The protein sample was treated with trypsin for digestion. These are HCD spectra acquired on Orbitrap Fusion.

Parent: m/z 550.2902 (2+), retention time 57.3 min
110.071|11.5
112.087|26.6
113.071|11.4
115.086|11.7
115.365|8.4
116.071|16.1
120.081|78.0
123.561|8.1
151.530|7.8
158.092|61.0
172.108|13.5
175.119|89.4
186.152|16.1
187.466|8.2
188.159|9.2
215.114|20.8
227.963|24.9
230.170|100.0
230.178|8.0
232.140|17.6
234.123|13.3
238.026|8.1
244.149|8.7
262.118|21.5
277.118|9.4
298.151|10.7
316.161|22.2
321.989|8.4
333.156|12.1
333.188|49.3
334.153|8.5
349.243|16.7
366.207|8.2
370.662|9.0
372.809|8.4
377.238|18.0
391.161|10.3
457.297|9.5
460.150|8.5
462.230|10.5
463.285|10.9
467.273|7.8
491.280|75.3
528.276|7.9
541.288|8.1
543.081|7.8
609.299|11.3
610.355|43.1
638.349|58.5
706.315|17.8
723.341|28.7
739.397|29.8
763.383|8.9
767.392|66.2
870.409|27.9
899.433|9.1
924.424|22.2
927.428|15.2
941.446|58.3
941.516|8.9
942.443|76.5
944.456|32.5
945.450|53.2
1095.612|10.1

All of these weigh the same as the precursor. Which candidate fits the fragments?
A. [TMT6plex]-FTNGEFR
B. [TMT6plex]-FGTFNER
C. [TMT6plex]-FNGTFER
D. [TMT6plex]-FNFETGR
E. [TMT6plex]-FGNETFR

Option D, [TMT6plex]-FNFETGR. Matched b and y ions: 3 for A, 3 for B, 5 for C, 10 for D and 3 for E.

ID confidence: very strong
Ion assignments:
  175.119 y(1)
  232.140 y(2)
  333.188 y(3)
  462.230 y(4)
  609.299 y(5)
  723.341 y(6)
  377.238 b(1)
  491.280 b(2)
  638.349 b(3)
  767.392 b(4)
  158.092 y(1)-NH3
  215.114 y(2)-NH3
  316.161 y(3)-NH3
  706.315 y(6)-NH3
  349.243 a(1)
  463.285 a(2)
  610.355 a(3)
  739.397 a(4)
  541.288 p-H2O(2+)
  234.123 internal NF-CO
  262.118 internal NF
  277.118 internal FE
  391.161 internal NFE
  112.087 imm. R-NH3
  120.081 imm. F
  230.170 cleaved tag